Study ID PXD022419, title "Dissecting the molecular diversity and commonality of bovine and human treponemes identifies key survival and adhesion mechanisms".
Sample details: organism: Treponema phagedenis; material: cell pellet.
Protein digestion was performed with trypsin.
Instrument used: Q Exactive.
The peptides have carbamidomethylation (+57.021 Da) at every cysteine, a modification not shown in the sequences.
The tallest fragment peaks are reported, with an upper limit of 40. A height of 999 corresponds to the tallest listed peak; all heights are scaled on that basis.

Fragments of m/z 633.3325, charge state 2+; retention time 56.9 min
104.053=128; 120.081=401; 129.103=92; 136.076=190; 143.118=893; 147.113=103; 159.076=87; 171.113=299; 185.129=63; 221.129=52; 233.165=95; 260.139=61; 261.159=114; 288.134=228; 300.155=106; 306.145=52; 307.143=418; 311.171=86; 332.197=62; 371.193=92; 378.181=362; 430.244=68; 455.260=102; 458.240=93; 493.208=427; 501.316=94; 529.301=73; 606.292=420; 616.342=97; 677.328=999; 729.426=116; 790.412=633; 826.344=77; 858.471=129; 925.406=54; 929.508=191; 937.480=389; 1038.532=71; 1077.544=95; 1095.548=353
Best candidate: GIGTFIALDACK (near certain)
Modifications: only the fixed ones | Elemental formula: C56H92N14O17S | Monoisotopic mass: 1264.6486 Da | Mass error: +1.5 ppm | Bond coverage: 10 of 11 | Protein: Desulfoferrodoxin (dfx, A0A0B7GX85) | Residues the ladder does not order: G1-I2
Explained peaks: y1 = 147.113, y2 = 307.143, y3 = 378.181, y4 = 493.208, y5 = 606.292, y6 = 677.328, y7 = 790.412, y8 = 937.480, y9 = 1038.532, y10 = 1095.548, b2 = 171.113, y1-H2O = 129.103, y10-H2O = 1077.544, b4-H2O = 311.171, b5-H2O = 458.240, a2 = 143.118, GT internal = 159.076, IA internal = 185.129, FI-CO internal = 233.165, FI internal = 261.159, GTF-H2O internal = 288.134, ALD internal = 300.155, GTF internal = 306.145, FIA internal = 332.197, ALDA internal = 371.193, F immonium = 120.081